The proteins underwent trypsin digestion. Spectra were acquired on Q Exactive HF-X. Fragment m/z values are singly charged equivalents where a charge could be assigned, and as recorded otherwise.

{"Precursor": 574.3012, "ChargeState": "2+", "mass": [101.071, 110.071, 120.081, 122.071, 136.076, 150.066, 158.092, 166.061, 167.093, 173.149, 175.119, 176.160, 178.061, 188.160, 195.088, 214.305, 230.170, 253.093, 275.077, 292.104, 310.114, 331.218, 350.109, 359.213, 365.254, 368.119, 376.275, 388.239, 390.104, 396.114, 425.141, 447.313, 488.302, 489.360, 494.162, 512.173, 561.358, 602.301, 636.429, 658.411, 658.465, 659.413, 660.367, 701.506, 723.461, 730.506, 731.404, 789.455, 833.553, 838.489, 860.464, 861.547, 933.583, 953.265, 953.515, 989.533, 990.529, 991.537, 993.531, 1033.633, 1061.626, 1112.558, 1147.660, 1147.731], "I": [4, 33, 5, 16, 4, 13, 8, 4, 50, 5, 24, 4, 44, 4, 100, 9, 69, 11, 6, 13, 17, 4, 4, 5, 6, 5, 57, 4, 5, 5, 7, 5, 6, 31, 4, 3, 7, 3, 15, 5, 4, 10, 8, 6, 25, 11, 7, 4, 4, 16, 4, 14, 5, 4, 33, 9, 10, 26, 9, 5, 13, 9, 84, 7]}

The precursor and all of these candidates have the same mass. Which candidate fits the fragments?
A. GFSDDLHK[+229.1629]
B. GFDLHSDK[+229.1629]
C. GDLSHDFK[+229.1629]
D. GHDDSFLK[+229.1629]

GHDDSFLK[+229.1629], choice D. A count of matched b and y ions gives 1 for A, 1 for B, 1 for C and 10 for D.

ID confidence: confident, 99%
Matched peaks: b2 = 195.088, whole tag = 230.170, y1 = 376.275, a2 = 167.093, imm. H = 110.071, y6 = 953.515, y2 = 489.360, y4 = 723.461, b3 = 310.114, y5 = 838.489, y3 = 636.429, b3-H2O = 292.104, internal HD = 253.093, b4 = 425.141, internal HDD = 368.119, imm. F = 120.081, b5-H2O = 494.162, b5 = 512.173